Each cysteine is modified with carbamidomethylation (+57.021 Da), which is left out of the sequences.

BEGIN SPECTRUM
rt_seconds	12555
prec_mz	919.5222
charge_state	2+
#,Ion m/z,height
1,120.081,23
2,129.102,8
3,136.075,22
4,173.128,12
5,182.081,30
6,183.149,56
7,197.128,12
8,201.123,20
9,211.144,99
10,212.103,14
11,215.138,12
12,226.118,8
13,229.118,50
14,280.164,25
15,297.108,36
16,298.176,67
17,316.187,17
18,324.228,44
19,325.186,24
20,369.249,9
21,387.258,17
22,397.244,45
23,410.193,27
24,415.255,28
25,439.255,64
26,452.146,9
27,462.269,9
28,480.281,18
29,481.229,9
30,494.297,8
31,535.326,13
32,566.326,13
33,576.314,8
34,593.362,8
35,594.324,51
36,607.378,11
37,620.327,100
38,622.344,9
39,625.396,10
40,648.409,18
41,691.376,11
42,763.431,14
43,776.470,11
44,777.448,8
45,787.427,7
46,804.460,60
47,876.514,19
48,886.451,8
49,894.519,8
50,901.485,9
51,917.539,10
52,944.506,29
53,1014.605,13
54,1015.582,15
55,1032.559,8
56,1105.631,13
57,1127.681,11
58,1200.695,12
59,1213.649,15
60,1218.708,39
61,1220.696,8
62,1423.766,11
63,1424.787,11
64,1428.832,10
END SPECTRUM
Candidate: ITTVPLPTAPNIPIIDY
Assignment confidence: secure, 99%
PTMs: none
Molecular formula: C87H140N18O25
Backbone bonds with an ion: 10 of 16
Protein: Cytoplasmic dynein 1 heavy chain 1 (DYNC1H1, Q14204)
Residues whose order the peaks leave open: I1-T2, P5-L6, P7-A9, P10-N11, P13-I14
Ions assigned: [(136.075, "imm Y"), (173.128, "TV-CO internal"), (182.081, "y1"), (183.149, "PL-CO internal"), (197.128, "b2-H2O"), (201.123, "TV internal"), (211.144, "PL internal"), (212.103, "PN internal"), (215.138, "b2"), (229.118, "ID internal"), (297.108, "y2"), (298.176, "b3-H2O"), (316.187, "b3"), (324.228, "IPI internal"), (325.186, "PNI internal"), (387.258, "a4"), (397.244, "b4-H2O"), (410.193, "y3"), (415.255, "b4"), (439.255, "PIID internal"), (480.281, "PLPTA internal"), (494.297, "b5-H2O"), (535.326, "PNIPI internal"), (594.324, "PTAPNI internal"), (607.378, "b6-H2O"), (620.327, "y5"), (625.396, "b6"), (648.409, "PNIPII internal"), (876.514, "b9-H2O"), (894.519, "b9"), (944.506, "y8"), (1105.631, "b11"), (1200.695, "b12-H2O"), (1213.649, "y11"), (1218.708, "b12"), (1423.766, "y13"), (1428.832, "b14")]

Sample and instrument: In terms of species, the sample is from Homo sapiens. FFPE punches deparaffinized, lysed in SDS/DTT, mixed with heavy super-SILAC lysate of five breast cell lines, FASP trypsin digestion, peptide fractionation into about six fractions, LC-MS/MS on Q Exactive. The fragments were produced by HCD.